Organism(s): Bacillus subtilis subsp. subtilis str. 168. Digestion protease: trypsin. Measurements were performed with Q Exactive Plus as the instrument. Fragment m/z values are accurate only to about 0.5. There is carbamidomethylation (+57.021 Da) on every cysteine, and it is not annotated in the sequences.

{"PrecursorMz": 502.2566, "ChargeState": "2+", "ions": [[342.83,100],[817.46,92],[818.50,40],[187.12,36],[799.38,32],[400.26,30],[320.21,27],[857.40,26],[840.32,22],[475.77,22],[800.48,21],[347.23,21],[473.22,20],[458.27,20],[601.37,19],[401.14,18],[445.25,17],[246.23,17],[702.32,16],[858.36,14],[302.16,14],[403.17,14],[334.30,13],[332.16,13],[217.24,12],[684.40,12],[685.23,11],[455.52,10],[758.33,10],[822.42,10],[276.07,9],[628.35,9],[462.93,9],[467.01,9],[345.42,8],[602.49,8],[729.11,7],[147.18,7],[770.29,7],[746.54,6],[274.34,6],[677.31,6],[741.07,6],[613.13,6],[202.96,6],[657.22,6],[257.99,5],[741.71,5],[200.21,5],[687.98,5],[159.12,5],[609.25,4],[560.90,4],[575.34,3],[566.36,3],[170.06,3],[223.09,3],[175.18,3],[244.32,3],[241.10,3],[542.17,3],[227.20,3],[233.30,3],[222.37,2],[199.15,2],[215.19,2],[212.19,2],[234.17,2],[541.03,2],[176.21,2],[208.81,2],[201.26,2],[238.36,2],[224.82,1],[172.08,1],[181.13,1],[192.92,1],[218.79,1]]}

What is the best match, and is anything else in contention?
GEDTQNLVK
Confidence: 0.99
Next best: none close

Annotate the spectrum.
147.18 y1, 159.12 a2, 187.12 b2, 246.23 y2, 302.16 b3, 342.83 y6-H2O^2+, 400.26 y7-H2O^2+, 403.17 b4, 473.22 y4, 601.37 y5, 602.49 y5 iso1, 684.40 y6-H2O, 702.32 y6, 758.33 b7, 817.46 y7, 818.50 y7 iso1, 840.32 b8-NH3, 857.40 b8, 858.36 b8 iso1

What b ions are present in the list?
b2, b3, b4, b7 and b8.

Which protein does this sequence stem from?
Uncharacterized protein YrkD (yrkD, P54431), residues 45 to 53.